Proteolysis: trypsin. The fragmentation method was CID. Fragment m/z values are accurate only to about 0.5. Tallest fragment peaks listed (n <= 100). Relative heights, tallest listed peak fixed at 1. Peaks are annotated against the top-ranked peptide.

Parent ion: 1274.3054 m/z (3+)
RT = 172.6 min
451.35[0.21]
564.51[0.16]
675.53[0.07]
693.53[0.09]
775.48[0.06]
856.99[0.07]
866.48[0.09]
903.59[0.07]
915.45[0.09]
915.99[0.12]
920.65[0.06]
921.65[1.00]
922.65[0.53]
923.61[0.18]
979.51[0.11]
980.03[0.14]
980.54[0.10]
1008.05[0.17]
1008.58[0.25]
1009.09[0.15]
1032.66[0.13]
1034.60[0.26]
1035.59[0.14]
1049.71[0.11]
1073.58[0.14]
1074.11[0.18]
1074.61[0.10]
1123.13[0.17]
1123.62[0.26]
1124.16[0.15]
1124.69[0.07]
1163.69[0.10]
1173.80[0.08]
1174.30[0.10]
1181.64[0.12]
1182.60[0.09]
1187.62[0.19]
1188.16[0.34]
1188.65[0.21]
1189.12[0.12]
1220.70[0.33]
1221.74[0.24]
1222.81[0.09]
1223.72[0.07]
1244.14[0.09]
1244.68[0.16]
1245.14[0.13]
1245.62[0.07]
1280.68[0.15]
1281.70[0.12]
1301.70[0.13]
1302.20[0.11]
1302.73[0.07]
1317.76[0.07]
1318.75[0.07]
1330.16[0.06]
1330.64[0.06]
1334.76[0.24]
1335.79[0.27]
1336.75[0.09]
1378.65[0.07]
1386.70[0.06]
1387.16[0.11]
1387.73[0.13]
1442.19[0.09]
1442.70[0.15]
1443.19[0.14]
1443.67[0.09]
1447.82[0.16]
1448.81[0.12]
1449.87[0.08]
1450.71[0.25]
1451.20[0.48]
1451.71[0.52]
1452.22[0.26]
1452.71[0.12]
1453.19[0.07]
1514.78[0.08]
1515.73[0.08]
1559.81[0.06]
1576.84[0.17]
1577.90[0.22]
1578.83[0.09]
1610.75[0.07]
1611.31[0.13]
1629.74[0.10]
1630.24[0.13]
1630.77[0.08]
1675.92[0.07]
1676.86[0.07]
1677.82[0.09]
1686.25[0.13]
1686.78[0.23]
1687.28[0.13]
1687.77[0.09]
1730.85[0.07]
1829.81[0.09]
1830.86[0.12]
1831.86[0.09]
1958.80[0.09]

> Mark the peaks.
{"y1": 451.35, "y2": 564.51, "y3-H2O": 675.53, "y3": 693.53, "b4": 775.48, "y5-H2O": 903.59, "b14 2+": 915.45, "y5": 921.65, "y5 13C": 922.65, "b15 2+": 979.51, "b16 2+": 1008.05, "y6-NH3": 1032.66, "b7": 1034.60, "b7 13C": 1035.59, "y6": 1049.71, "b17 2+": 1073.58, "b18 2+": 1123.13, "y7": 1163.69, "b8": 1181.64, "b8 13C": 1182.60, "b19 2+": 1187.62, "y8": 1220.70, "y8 13C": 1221.74, "b20 2+": 1244.14, "b9": 1280.68, "b9 13C": 1281.70, "y9-NH3": 1317.76, "y9-NH3 13C": 1318.75, "y9": 1334.76, "b23 2+": 1386.70, "y10": 1447.82, "y10 13C": 1448.81, "b24 2+": 1450.71, "y23 2+": 1451.71, "b11": 1514.78, "b11 13C": 1515.73, "y11-NH3": 1559.81, "y11": 1576.84, "y12": 1675.92, "b13": 1730.85, "b14": 1829.81}

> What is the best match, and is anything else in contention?
[+304.2071]-HGFESGDFVSFSEVQGMVELNGNQPMEIK[+304.2071], very high

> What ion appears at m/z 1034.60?
The peak at m/z 1034.60 comes from b7, that is, the first 7 residues (HGFESGD), charge 1+.

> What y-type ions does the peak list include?
y1, y2, y3, y5, y6, y7, y8, y9, y10, y11, y12 and y23.

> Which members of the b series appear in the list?
b4, b7, b8, b9, b11, b13, b14, b15, b16, b17, b18, b19, b20, b23 and b24.